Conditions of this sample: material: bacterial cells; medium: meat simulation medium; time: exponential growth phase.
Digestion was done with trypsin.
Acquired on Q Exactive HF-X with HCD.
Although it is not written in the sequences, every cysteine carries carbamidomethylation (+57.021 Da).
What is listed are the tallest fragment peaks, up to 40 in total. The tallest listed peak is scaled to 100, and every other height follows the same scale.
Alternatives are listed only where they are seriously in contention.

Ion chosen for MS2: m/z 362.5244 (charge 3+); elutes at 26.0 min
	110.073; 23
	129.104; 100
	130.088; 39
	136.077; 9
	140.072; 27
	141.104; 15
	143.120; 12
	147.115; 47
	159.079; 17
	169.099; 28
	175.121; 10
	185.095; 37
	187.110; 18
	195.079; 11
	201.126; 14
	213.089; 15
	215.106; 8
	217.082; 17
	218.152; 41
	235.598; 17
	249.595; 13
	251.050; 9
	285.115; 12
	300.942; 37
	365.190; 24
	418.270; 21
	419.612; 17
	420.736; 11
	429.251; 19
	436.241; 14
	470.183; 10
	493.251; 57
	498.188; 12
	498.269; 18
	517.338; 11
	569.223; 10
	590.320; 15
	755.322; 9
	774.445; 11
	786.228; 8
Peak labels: y1 +K (147.115), y2 +A (218.152), y4 +SI (418.270), y5 +V (517.338), y8(2+) +DHA (420.736), b4 (498.188), b4(2+) (249.595), b5 +A (569.223), b5(2+) (285.115), b7 +VS (755.322), y1-H2O (129.104), y1-NH3 (130.088), y2-NH3 (201.126), Imm-H (110.073)
Peptide matches:
- (carb)-MADHAVSIAK (confidence 85%)
PTMs: carbamylation on the N-terminus | Elemental formula: C45H76N14O15S | Calculated monoisotopic mass: 1084.5335 Da | Intensity explained: 43% | Bonds covered: 7 of 9 | Precursor neutral mass: 1084.551 Da | Order not shown by the fragments: M1-A2, D3-H4